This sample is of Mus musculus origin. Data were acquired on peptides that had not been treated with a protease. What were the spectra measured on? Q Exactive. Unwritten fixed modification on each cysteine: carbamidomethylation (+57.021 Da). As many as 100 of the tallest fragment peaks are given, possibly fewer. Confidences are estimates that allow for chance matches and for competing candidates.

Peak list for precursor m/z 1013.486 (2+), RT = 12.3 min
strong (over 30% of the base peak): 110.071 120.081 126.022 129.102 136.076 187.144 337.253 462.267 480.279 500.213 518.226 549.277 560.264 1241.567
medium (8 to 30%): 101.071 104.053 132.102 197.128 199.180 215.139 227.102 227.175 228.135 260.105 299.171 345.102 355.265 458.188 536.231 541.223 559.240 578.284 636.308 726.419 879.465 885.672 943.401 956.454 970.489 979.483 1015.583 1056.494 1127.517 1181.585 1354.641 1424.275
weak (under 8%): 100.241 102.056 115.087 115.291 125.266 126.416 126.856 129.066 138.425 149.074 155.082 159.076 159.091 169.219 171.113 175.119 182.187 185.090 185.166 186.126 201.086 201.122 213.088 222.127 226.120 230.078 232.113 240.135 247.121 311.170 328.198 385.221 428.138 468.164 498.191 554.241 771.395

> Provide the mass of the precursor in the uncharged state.
2024.957 Da = 2 × (m/z − 1.00728).

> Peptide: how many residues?
Its length is 18 residues.

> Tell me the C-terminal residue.
Residue: tyrosine (Y).

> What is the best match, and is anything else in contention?
TLDGGDIINALCFSPNRY [good, 90%]

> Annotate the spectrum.
549.28 y4 | 636.31 y5 +S | 943.40 y7 +CF | 1056.49 y8 +L | 1127.52 y9 +A | 1241.57 y10 +N | 1354.64 y11 +I | 215.14 b2 +TL | 559.24 b6 | 970.49 b10 | 197.13 b2-H2O | 541.22 b6-H2O | 187.14 a2 | 230.08 int DGG | 299.17 int INA | 345.10 int DGGD | 120.08 immonium F | 136.08 immonium Y

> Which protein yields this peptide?
Small ribosomal subunit protein RACK1 (Rack1, P68040), residues 229 to 246.

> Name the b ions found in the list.
b2, b6 and b10.